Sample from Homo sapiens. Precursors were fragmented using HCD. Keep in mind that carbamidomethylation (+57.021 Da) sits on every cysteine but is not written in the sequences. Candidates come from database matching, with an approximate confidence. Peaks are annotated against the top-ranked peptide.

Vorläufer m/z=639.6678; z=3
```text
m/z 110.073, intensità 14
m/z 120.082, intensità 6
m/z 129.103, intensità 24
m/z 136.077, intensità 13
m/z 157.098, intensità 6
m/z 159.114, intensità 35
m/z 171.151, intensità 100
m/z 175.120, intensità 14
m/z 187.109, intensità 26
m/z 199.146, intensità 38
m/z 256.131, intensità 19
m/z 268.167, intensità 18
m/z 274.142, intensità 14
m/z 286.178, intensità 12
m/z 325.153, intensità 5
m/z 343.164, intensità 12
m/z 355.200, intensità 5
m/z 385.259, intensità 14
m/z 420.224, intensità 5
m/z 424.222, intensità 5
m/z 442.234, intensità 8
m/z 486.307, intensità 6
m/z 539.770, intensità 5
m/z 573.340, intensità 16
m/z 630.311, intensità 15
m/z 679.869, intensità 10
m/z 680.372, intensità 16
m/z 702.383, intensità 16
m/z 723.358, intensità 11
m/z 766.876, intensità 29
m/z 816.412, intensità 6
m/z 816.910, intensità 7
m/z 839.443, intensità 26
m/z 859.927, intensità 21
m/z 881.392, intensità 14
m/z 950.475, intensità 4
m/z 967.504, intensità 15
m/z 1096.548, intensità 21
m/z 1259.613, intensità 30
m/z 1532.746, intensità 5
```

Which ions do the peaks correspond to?
175.120: y1+ +R
385.259: y3+ +PL
486.307: y4+ +T
573.340: y5+ +S
702.383: y6+ +E
839.443: y7+ +H
420.224: y7++
967.504: y8+ +Q
1096.548: y9+ +E
1259.613: y10+ +Y
630.311: y10++
723.358: y12++ +SV
816.412: y14++ +VS
859.927: y15++ +S
199.146: b2+ +VV
286.178: b3+ +S
1532.746: b14+
766.876: b14++
539.770: y9-H2O++
268.167: b3-H2O+
171.151: a2+
159.114: int(VS-CO)
187.109: int(VS)
256.131: int(SVS-H2O)
274.142: int(SVS)
110.073: immonium H
136.077: immonium Y
816.910: y14++ 13C

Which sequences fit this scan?
  VVSVSSVYEQHESTPLR | firm

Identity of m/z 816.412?
The ion y14++ gives the peak at m/z 816.412; it corresponds to the last 14 residues (VSSVYEQHESTPLR), charge 2+.

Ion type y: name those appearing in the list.
y1, y3, y4, y5, y6, y7, y8, y9, y10, y12, y14 and y15.